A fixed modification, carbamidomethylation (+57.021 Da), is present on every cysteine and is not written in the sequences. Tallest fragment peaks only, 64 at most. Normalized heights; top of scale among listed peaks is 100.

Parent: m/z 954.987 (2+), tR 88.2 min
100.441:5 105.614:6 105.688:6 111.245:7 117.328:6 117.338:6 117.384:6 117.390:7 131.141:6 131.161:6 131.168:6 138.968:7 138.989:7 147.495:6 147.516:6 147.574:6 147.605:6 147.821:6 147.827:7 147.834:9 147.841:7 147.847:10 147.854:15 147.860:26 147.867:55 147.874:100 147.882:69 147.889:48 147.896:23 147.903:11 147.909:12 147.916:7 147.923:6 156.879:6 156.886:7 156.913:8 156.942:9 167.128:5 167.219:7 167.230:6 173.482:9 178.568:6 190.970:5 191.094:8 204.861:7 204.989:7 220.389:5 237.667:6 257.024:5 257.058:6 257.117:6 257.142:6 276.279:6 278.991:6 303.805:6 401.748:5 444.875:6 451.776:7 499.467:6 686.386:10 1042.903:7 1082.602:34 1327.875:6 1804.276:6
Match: VDAVCGPGAPWLPSDIVR (prob. 60%)
Measured neutral mass: 1907.959 Da
Ion assignments:
- y6, 686.39
- y9, 1082.60

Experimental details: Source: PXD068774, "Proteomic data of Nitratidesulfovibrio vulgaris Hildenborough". The sample was prepared from Nitratidesulfovibrio vulgaris str. Hildenborough. Sample details: strain: Hildenborough DSM 644; material: whole cell pellet; treatment: no sulfamethoxazole; dose: 0 µM; medium: hydrogen, acetate, sulfate; time: day 31, late stationary phase; extract: tryptic digest of crude extract. Protease for the digest: trypsin. Fragmentation was carried out by HCD, with Orbitrap Fusion as the instrument.